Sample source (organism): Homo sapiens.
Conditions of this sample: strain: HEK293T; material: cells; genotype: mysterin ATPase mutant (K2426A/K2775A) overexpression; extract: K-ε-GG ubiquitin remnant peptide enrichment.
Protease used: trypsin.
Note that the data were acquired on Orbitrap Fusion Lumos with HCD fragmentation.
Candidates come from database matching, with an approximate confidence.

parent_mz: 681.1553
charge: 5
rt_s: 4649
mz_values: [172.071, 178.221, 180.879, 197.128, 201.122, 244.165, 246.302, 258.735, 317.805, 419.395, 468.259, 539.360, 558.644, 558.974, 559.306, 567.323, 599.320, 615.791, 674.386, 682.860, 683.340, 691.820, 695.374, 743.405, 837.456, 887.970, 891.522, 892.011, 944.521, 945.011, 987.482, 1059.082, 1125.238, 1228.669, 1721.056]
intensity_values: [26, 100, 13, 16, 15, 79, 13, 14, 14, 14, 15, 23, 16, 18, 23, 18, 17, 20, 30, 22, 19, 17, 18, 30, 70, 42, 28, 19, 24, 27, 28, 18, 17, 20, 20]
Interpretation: GNPK(gg)QVQEYQDLLTPVLHHTTEGYPVVPK, probability 90%
Mods: a diglycine remnant of ubiquitin on K4
Elemental formula: C153H237N41O47
Error: -0.4 ppm
Explained intensity: 45%
Cleavages seen: 8 of 28
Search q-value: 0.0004
Protein: Phosphorylase b kinase regulatory subunit beta (PHKB, Q93100)
Measured neutral mass: 3400.740 Da
Residues whose order the peaks leave open: G1-N2, P3-L12, P15-L17, H18-Y24, P28-K29
Peak labels:
172.071 b2
244.165 y2
468.259 internal PK(gg)Q
539.360 y5
558.644 y15^3
558.974 y15^3 iso1
559.306 y15^3 iso2
567.323 internal PK(gg)QV
682.860 y12^2
837.456 y15^2
887.970 y16^2
944.521 y17^2
987.482 b25^3